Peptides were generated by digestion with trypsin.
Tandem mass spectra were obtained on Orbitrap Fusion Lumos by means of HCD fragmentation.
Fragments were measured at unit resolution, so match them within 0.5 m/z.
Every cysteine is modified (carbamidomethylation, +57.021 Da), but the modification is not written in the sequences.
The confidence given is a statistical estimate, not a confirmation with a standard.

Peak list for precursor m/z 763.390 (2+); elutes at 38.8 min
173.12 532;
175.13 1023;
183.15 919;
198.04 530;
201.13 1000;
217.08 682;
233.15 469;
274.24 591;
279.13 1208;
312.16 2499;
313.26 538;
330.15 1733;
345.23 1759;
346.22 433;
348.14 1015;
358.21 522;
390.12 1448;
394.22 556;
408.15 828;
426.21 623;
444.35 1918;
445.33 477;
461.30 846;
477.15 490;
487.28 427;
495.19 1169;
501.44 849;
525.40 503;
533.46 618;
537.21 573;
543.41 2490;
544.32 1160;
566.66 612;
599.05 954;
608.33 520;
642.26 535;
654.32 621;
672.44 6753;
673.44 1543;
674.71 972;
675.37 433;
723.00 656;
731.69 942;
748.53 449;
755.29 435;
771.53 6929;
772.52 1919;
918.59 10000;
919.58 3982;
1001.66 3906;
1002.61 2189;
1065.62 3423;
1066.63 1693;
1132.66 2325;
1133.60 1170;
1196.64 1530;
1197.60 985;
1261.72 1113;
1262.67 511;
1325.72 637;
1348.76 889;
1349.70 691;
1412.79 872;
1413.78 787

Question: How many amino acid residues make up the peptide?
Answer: It has 13 residues.

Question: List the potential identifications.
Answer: ISEMM(ox)FVEVVAVR - secure, 98%

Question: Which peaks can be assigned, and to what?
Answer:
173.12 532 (a2);
175.13 1023 (y1);
183.15 919 (b2-H2O);
198.04 530 (?);
201.13 1000 (b2);
217.08 682 (?);
233.15 469 (?);
274.24 591 (y2);
279.13 1208 (?);
312.16 2499 (b3-H2O);
313.26 538 (?);
330.15 1733 (b3);
345.23 1759 (y3);
346.22 433 (?);
348.14 1015 (?);
358.21 522 (?);
390.12 1448 (?);
394.22 556 (?);
408.15 828 (?);
426.21 623 (?);
444.35 1918 (y4);
445.33 477 (y4 isotope);
461.30 846 (b4);
477.15 490 (?);
487.28 427 (?);
495.19 1169 (?);
501.44 849 (?);
525.40 503 (y5-H2O);
533.46 618 (y9^2+);
537.21 573 (?);
543.41 2490 (y5);
544.32 1160 (y5 isotope);
566.66 612 (?);
599.05 954 (y10^2+);
608.33 520 (b5);
642.26 535 (?);
654.32 621 (?);
672.44 6753 (y6);
673.44 1543 (y6 isotope);
674.71 972 (?);
675.37 433 (?);
723.00 656 (?);
731.69 942 (?);
748.53 449 (?);
755.29 435 (b6);
771.53 6929 (y7);
772.52 1919 (y7 isotope);
918.59 10000 (y8);
919.58 3982 (y8 isotope);
1001.66 3906 (?);
1002.61 2189 (?);
1065.62 3423 (y9);
1066.63 1693 (y9 isotope);
1132.66 2325 (?);
1133.60 1170 (?);
1196.64 1530 (y10);
1197.60 985 (y10 isotope);
1261.72 1113 (?);
1262.67 511 (?);
1325.72 637 (y11);
1348.76 889 (?);
1349.70 691 (?);
1412.79 872 (y12);
1413.78 787 (y12 isotope)

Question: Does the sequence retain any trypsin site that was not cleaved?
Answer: Zero missed sites.

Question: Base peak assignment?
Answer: Peak at m/z 918.59, assigned y8: the last 8 residues (FVEVVAVR), charge 1+.

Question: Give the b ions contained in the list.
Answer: b2, b3, b4, b5 and b6.